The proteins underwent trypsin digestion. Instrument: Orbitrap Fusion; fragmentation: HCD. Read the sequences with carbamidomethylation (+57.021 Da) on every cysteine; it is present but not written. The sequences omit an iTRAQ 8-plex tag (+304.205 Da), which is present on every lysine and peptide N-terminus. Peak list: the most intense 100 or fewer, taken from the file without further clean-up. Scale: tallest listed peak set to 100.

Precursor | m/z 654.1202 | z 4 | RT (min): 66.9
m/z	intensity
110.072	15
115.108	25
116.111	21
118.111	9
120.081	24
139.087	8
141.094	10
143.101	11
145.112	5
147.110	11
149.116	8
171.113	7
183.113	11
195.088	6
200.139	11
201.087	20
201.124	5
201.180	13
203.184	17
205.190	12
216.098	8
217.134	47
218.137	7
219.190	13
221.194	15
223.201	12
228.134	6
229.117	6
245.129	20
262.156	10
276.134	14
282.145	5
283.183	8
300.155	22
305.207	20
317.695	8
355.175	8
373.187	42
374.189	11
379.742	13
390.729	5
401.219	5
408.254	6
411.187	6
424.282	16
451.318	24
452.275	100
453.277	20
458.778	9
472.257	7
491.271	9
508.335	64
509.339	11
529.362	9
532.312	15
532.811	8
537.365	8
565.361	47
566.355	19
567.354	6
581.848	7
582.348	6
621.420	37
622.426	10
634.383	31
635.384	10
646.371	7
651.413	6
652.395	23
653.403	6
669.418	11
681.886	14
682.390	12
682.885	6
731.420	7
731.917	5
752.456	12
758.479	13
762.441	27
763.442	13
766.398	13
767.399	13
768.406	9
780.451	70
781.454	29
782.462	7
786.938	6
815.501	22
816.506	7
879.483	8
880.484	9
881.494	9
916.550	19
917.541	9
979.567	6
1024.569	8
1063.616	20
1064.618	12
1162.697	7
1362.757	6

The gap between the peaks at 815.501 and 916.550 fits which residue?
Spacing 101.049 -> threonine (T), residue mass 101.048.

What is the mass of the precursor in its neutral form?
2612.452 Da, which is the difference m/z − 1.00728 multiplied by 4.

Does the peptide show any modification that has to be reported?
No reportable modification.

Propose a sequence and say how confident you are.
FLSQPFQVAEVFTGHLGK
Estimated probability: 0.99

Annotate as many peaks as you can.
110.072 imm H; 115.108 reporter; 116.111 reporter; 118.111 reporter; 171.113 internal-VA; 183.113 internal-LS-H2O; 195.088 internal-GH; 200.139 internal-QV-CO; 201.087 internal-AE; 201.124 internal-LS; 216.098 internal-SQ; 217.134 internal-PF-CO; 218.137 internal-PF-CO iso1; 228.134 internal-QV; 229.117 internal-EV; 245.129 internal-PF; 276.134 internal-FQ; 282.145 internal-VAE-H2O; 300.155 internal-VAE; 373.187 internal-QPF; 374.189 internal-QPF iso1; 379.742 y4++; 408.254 y5++; 424.282 a1; 451.318 y1; 452.275 b1; 453.277 b1 iso1; 458.778 y6++; 472.257 internal-PFQV; 491.271 y15++++; 508.335 y2; 509.339 y2 iso1; 532.312 y7++; 532.811 y7++ iso1; 537.365 a2; 565.361 b2; 581.848 y8++; 582.348 y8++ iso1; 621.420 y3; 622.426 y3 iso1; 634.383 b3-H2O; 635.384 b3-H2O iso1; 646.371 y9++; 652.395 b3; 653.403 b3 iso1; 681.886 y10++; 682.390 y10++ iso1; 682.885 y10++ iso2; 731.420 y11++; 731.917 y11++ iso1; 752.456 a4; 758.479 y4; 762.441 b4-H2O; 763.442 b4-H2O iso1; 780.451 b4; 781.454 b4 iso1; 782.462 b4 iso2; 786.938 y12-NH3++; 815.501 y5; 816.506 y5 iso1; 916.550 y6; 1024.569 b6; 1063.616 y7; 1064.618 y7 iso1; 1162.697 y8; 1362.757 y10